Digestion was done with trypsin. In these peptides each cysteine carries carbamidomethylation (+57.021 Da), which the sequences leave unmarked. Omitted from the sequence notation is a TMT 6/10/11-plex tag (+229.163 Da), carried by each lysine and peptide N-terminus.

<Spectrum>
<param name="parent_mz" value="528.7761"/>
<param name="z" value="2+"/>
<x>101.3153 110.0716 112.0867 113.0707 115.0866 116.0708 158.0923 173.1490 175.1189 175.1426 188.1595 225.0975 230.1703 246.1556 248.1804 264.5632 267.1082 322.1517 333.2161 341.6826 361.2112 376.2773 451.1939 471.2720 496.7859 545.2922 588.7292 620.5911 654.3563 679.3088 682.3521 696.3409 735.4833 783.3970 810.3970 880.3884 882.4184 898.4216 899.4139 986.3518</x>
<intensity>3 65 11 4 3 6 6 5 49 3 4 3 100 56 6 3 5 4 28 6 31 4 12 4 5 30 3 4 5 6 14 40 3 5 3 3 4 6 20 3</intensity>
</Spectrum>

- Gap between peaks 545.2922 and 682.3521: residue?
  The difference is 137.0599, which corresponds to histidine (H), residue mass 137.0589.

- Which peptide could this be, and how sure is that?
  MPSHEAR
ID confidence: probable

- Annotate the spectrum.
  230.1703 tag ion; 110.0716 imm. H; 246.1556 y2; 175.1189 y1; 696.3409 y6; 361.2112 b1; 545.2922 b3; 333.2161 a1; 682.3521 b4; 451.1939 int. PSHE; 112.0867 imm. R-NH3; 341.6826 b4(2+); 158.0923 y1-NH3; 679.3088 y6-NH3; 267.1082 int. HE; 654.3563 a4; 322.1517 int. PSH; 882.4184 b6; 225.0975 int. SH

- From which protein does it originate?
  Isoform CSBP1 of Mitogen-activated protein kinase 14 (MAPK14, Q16539-2), residues 250 to 256.

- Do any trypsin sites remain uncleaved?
  Count: 0.

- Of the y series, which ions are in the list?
  y1, y2 and y6.